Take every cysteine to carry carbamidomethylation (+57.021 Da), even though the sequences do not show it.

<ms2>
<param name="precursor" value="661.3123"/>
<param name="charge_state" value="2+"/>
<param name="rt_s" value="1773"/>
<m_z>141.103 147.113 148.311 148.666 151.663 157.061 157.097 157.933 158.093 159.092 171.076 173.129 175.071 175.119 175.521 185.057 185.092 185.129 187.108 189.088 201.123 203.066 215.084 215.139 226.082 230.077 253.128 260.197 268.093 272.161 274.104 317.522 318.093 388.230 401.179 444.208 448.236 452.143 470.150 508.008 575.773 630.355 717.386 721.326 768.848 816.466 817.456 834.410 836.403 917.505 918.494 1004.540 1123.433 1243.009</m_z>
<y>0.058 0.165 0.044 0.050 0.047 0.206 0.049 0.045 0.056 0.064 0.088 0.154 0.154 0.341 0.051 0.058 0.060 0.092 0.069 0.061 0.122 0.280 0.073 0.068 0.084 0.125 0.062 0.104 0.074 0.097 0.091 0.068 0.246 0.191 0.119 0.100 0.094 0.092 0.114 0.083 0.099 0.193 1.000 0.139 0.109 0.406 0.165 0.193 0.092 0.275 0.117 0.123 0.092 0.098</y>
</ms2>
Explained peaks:
175.119: y1 +R
388.230: y3 +NV
630.355: y5 +LE
717.386: y6 +S
816.466: y7 +V
917.505: y8 +T
1004.540: y9 +S
203.066: b2 +SD
318.093: b3 +D
158.093: y1-NH3
185.057: b2-H2O
175.071: a2
171.076: int(ST-H2O)
173.129: int(TV-CO)
187.108: int(VS)
189.088: int(ST)
201.123: int(TV)
444.208: int(SLEN)
Candidate sequences: {"SDDSTVSLENVR": "99%"}
Chemical formula: C52H88N16O24 | Calculated mass: 1320.6157 Da | Precursor mass error: -4.3 ppm | Bonds covered: 8 of 11 | Protein match: Protein sum2 (MMYC01_201982, A0A175WF94) | Protein's organism: Madurella mycetomatis | Precursor neutral mass: 1320.610 Da | Specificity: one end was not made by the enzyme

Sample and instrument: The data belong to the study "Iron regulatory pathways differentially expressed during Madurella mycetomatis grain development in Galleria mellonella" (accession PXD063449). Sample from Madurella mycetomatis. Sample conditions: strain: MM55; material: mycelia; treatment: iron limitation; time: 7 days; medium: iron-deplete yeast nitrogen base with glucose and glutamine, pH 6.5; extract: SDS lysate, FASP tryptic digest. Protein digestion was performed with trypsin. The fragmentation method was HCD, and the measurements were made on Q Exactive.